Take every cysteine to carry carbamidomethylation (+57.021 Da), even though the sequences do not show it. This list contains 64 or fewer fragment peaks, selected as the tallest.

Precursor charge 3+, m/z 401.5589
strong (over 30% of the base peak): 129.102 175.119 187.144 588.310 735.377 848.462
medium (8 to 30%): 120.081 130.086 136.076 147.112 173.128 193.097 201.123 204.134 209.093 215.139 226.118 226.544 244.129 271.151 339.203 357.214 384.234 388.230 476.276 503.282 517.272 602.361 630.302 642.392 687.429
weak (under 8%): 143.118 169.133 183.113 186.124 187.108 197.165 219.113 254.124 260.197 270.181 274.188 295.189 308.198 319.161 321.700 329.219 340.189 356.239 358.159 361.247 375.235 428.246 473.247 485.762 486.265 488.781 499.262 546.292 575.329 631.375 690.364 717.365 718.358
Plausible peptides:
1) TLEDIKAIDGK (90%)
PTMs: none
Precursor mass error: -0.5 ppm
Bonds covered: 6 of 10
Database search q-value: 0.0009
Source protein: Periplasmic component of amino acid ABC-type transporter/signal transduction system (Ferpe_1881, H9UEI7)
Protein positions: 113-123
Order not fixed by the main ion series: T1-L2, E3-I5, A7-I8
Peak assignments: 129.102 = y1-H2O, 130.086 = y1-NH3, 147.112 = y1, 186.124 = y2-H2O, 187.108 = y2-NH3, 187.144 = a2, 204.134 = y2, 215.139 = b2, 319.161 = y3, 485.762 = y9-H2O^2+, 486.265 = y9-H2O^2+ isotope, 503.282 = y5, 631.375 = y6

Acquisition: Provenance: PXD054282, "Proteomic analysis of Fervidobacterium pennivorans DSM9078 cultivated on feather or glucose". Species sampled: Fervidobacterium pennivorans DSM 9078. Conditions of this sample: strain: DSM 9078; genome: CP003260. Proteins were cut into peptides with trypsin. The mass spectrometer used for acquisition was Orbitrap Exploris 480.